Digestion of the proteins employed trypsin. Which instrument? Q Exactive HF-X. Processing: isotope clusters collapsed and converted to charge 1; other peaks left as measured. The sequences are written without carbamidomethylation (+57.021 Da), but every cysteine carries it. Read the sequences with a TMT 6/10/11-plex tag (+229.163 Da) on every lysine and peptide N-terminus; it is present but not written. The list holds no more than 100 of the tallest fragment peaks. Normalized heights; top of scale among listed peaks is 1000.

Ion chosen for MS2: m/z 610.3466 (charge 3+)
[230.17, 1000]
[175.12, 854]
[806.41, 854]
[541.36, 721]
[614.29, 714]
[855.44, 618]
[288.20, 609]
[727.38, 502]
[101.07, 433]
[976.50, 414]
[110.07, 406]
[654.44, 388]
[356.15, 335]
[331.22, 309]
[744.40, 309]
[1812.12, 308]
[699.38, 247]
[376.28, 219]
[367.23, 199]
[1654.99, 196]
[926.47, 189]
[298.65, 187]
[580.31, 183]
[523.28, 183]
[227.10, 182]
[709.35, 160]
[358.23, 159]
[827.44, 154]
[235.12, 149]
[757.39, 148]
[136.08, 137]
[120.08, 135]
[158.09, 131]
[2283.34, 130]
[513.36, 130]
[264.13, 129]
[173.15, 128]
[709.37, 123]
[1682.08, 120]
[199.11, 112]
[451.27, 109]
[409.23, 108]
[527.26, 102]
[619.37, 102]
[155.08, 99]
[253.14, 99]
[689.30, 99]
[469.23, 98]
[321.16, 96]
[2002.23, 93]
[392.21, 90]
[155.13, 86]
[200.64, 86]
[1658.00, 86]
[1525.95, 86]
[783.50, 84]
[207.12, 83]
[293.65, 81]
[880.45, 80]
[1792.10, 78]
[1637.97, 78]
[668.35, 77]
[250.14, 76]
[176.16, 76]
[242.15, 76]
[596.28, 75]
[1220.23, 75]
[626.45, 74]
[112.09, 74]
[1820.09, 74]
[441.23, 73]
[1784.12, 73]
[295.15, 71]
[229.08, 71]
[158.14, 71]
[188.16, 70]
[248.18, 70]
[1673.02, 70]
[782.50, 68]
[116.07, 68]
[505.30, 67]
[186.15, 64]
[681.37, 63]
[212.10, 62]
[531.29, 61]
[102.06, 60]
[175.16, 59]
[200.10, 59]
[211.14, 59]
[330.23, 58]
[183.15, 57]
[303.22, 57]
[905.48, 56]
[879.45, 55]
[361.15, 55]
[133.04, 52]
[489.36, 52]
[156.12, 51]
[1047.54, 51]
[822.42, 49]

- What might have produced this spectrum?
  TPLLQAPGGPHQDLR (prob. 99%)

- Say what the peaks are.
  - 175.12: y1+
- 288.20: y2+
- 531.29: y4+
- 668.35: y5+
- 822.42: y7+
- 879.45: y8+
- 976.50: y9+
- 1047.54: y10+
- 331.22: b1+
- 541.36: b3+
- 654.44: b4+
- 782.50: b5+
- 158.09: y1-NH3+
- 303.22: a1+
- 513.36: a3+
- 626.45: a4+
- 212.10: internal PGG
- 101.07: imm Q
- 110.07: imm H
- 112.09: imm R-NH3
- 230.17: intact tag

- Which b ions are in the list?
  b1, b3, b4 and b5.

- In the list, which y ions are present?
  y1, y2, y4, y5, y7, y8, y9 and y10.

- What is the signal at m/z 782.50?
  m/z 782.50 is assigned as b5+, that is, the first 5 residues (TPLLQ), charge 1+.

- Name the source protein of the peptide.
  V-type proton ATPase 116 kDa subunit a 3 (TCIRG1, Q13488), residues 152 to 166.